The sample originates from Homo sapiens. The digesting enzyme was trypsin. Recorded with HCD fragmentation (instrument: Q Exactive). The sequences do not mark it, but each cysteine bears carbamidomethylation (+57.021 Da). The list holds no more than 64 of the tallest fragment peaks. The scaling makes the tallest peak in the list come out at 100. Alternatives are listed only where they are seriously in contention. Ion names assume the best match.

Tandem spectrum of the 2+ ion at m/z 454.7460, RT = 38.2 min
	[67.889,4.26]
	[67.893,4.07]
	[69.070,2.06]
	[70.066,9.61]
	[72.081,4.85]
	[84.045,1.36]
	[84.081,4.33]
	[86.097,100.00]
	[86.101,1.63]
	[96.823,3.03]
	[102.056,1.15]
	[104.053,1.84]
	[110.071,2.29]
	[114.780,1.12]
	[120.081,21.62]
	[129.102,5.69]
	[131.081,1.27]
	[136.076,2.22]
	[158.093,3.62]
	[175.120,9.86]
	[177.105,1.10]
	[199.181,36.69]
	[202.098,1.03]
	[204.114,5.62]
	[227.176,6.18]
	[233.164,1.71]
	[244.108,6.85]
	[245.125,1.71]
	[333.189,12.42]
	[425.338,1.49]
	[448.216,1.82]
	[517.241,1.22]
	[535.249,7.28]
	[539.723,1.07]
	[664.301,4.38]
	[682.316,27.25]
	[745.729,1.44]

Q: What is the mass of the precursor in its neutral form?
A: 907.477 Da, from (m/z − 1.00728) × 2.

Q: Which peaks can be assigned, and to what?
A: y1 (175.120); y3 (333.189); y4 (448.216); y5 (535.249); y6 (682.316); b2 (227.176); y1-NH3 (158.093); y2-NH3 (245.125); y5-H2O (517.241); y6-H2O (664.301); a2 (199.181); L/I immonium (86.097); F immonium (120.081)

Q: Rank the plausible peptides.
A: IIFSDASR
Estimated probability: 99%

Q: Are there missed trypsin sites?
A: There are none.